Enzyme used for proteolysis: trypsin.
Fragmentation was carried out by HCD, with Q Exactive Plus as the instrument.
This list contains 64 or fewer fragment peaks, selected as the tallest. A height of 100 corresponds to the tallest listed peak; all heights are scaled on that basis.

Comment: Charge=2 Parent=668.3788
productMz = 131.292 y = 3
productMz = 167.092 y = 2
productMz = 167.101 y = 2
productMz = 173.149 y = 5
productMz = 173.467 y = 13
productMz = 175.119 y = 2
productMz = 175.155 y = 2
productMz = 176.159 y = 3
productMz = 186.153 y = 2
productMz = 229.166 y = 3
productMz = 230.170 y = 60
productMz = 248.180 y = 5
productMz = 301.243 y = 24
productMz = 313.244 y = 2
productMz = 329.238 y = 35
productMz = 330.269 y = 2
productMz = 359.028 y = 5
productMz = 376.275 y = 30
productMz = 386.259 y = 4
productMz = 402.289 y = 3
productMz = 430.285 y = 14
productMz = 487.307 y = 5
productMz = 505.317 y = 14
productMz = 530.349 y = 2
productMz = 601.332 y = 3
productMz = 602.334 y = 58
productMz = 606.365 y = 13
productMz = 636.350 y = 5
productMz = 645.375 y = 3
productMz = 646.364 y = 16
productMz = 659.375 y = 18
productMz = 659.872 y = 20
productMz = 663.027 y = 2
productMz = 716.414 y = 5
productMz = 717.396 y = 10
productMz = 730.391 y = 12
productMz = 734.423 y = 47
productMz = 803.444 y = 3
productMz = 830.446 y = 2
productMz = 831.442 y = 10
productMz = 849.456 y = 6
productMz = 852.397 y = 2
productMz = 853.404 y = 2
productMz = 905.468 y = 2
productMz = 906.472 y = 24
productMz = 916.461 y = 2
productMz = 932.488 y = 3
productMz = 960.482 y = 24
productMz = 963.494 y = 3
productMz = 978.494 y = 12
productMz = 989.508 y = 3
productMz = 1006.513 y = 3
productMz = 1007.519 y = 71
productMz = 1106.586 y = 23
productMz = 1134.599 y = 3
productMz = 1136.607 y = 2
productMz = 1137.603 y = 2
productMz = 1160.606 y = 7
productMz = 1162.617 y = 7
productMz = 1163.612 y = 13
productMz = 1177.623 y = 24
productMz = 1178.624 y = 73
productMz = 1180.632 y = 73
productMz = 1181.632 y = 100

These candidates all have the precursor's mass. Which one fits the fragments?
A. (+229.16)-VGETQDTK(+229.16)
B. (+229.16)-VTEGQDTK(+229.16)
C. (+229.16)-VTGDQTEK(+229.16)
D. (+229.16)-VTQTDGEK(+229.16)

Select C ((+229.16)-VTGDQTEK(+229.16)). How many b and y ions does each candidate match? 5 for A, 6 for B, 14 for C and 8 for D.

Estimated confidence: confident
Ions assigned: 230.170 [intact tag]; 301.243 [a1]; 329.238 [b1]; 376.275 [y1]; 402.289 [a2]; 430.285 [b2]; 487.307 [b3]; 505.317 [y2]; 602.334 [b4]; 606.365 [y3]; 659.375 [precursor-H2O++]; 659.872 [precursor-H2O++ M+1]; 716.414 [y4-H2O]; 717.396 [y4-NH3]; 730.391 [b5]; 734.423 [y4]; 803.444 [a6]; 831.442 [b6]; 849.456 [y5]; 906.472 [y6]; 932.488 [a7]; 960.482 [b7]; 989.508 [y7-H2O]; 1007.519 [y7]